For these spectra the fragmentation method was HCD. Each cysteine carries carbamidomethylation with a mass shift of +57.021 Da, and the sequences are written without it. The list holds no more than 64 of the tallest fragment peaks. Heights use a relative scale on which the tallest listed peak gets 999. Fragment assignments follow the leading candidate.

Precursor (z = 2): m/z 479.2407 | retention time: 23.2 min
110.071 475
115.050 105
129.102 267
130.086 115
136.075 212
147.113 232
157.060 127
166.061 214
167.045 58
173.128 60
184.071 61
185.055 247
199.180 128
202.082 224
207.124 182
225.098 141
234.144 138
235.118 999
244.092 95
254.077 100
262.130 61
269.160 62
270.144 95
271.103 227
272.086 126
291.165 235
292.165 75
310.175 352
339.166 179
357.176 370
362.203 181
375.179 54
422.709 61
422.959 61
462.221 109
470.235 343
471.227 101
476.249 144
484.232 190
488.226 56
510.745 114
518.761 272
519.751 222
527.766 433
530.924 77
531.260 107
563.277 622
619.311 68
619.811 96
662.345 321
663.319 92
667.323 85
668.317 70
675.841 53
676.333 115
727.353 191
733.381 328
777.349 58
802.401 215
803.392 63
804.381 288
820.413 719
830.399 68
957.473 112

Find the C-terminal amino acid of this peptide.
K (lysine).

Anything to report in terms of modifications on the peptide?
Modifications to report: none.

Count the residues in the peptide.
It has 10 residues.

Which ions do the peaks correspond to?
147.113 [y1 +K], 234.144 [y2 +S], 291.165 [y3 +G], 362.203 [y4 +A], 476.249 [y5 +N], 563.277 [y6 +S], 662.345 [y7 +V], 733.381 [y8 +A], 820.413 [y9 +S], 225.098 [b2 +HS], 129.102 [y1-H2O], 130.086 [y1-NH3], 802.401 [y9-H2O], 803.392 [y9-NH3], 470.235 [parent-H2O(2+)], 957.473 [parent], 110.071 [immonium H]

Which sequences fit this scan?
HSAVSNAGSK (near certain)

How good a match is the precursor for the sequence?
The m/z calculates to 479.2411, so the error is -0.7 ppm.

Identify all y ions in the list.
y1, y2, y3, y4, y5, y6, y7, y8 and y9.